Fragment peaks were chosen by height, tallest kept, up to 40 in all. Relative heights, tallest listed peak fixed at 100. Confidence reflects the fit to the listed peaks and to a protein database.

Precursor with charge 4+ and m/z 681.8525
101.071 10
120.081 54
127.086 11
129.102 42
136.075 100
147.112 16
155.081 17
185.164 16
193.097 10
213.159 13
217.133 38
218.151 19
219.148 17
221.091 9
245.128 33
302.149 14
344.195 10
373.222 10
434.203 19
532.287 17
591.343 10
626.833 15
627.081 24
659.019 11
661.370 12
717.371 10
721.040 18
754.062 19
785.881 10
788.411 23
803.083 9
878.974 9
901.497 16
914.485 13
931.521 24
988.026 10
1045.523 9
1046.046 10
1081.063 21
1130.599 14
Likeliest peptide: YGPFVADFADKLNEQKLAQLEEAK
Confidence: 99%
Elemental formula: C124H190N30O39
Theoretical neutral mass: 2723.3806 Da
Mass error: +0.1 ppm
From protein: ATP synthase peripheral stalk subunit b, mitochondrial (ATP5PB, P24539)
Location: 116-139
Peaks accounted for:
* 101.07 = immonium Q
* 120.08 = immonium F
* 127.09 = int. GP-28
* 129.10 = y1-18
* 136.08 = immonium Y
* 147.11 = y1
* 155.08 = int. GP
* 193.10 = a2
* 217.13 = int. PF-28
* 218.15 = y2
* 221.09 = b2
* 245.13 = int. PF
* 302.15 = int. GPF
* 344.20 = int. PFV
* 626.83 = y22(4+)
* 627.08 = y22(4+) 13C
* 659.02 = y17(3+)
* 717.37 = y6
* 721.04 = y19(3+)
* 754.06 = y20(3+)
* 788.41 = y7
* 803.08 = y21(3+)
* 878.97 = y15(2+)
* 901.50 = y8
* 914.49 = y16(2+)
* 988.03 = y17(2+)
* 1081.06 = y19(2+)
* 1130.60 = y20(2+)

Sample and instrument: The sample derives from Homo sapiens. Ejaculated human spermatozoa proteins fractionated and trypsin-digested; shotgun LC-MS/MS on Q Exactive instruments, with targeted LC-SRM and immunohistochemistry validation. Proteins were proteolysed with trypsin. Fragmentation method: HCD.